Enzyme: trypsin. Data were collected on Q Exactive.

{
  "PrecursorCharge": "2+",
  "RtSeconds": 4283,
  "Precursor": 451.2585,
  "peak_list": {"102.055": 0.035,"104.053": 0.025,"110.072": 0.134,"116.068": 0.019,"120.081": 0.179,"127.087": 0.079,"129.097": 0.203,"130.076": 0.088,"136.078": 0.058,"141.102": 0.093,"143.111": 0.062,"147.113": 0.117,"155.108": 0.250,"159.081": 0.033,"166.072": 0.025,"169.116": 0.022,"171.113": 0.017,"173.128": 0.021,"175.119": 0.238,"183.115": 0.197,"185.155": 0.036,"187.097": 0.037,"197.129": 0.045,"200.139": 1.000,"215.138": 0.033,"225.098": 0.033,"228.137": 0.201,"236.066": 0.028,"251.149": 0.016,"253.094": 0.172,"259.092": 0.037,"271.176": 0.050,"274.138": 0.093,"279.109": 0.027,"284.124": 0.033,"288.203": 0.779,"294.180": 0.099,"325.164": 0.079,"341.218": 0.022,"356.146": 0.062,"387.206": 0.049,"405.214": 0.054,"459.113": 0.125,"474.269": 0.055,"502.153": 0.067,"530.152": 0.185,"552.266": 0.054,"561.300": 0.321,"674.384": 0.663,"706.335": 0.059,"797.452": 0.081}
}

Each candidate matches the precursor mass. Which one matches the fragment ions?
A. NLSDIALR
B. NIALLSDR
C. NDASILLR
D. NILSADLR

D, namely NILSADLR. Matched b and y fragment ions: 5 for A, 3 for B, 2 for C and 7 for D.

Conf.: 0.98
Assigned peaks:
* 175.12 = y1
* 200.14 = a2
* 228.14 = b2
* 271.18 = y2-NH3
* 288.20 = y2
* 341.22 = b3
* 474.27 = y4
* 561.30 = y5
* 674.38 = y6